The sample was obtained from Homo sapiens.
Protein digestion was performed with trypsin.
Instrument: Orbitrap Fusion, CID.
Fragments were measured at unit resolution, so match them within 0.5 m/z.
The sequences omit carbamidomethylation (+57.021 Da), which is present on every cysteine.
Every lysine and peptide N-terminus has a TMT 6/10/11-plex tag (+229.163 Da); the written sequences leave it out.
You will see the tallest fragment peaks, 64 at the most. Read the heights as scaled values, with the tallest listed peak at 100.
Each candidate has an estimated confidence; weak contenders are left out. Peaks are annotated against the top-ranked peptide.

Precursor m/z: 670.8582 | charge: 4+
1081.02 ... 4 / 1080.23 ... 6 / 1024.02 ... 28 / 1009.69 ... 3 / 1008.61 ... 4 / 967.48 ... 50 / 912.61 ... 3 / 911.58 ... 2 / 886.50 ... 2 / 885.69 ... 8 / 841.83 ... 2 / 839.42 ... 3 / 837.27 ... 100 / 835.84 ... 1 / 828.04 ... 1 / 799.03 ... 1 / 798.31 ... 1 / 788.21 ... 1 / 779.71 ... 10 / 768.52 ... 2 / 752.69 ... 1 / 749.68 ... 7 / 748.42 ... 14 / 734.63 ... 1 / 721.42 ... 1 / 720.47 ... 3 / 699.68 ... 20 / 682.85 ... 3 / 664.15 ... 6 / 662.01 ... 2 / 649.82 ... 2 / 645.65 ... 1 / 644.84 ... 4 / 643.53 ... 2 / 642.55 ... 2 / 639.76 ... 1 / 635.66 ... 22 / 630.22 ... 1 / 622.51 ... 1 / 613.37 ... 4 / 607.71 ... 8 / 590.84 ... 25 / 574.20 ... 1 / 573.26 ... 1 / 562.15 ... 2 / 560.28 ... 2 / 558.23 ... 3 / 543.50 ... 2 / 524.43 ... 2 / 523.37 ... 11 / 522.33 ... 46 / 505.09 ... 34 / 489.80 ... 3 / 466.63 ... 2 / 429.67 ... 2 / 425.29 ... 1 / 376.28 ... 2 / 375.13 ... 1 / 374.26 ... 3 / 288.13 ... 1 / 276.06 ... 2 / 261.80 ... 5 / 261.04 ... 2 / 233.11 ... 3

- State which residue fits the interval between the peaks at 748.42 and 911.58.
  Difference 163.16, in line with tyrosine (Y) (residue mass 163.06).

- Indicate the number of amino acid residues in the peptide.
  20 residues in total.

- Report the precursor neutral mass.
  It is 2679.404 Da, since (m/z − 1.00728) × 4 gives that value.

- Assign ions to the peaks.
  y4^2 at 261.80; y8^2 at 505.09; y4 at 522.33; y4+i at 523.37; b7^2 at 543.50; b3-NH3 at 613.37; y5 at 635.66; y10^2 at 642.55; b10^2 at 699.68; y6 at 748.42; b11^2 at 779.71; b12^2 at 837.27; b13^2 at 885.69; y7 at 911.58; y8 at 1008.61; y8+i at 1009.69; b16^2 at 1080.23

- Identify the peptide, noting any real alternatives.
  EDRIDVQQLACDPYLLPHIR (confidence 99%)

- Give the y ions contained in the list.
  y4, y5, y6, y7, y8 and y10.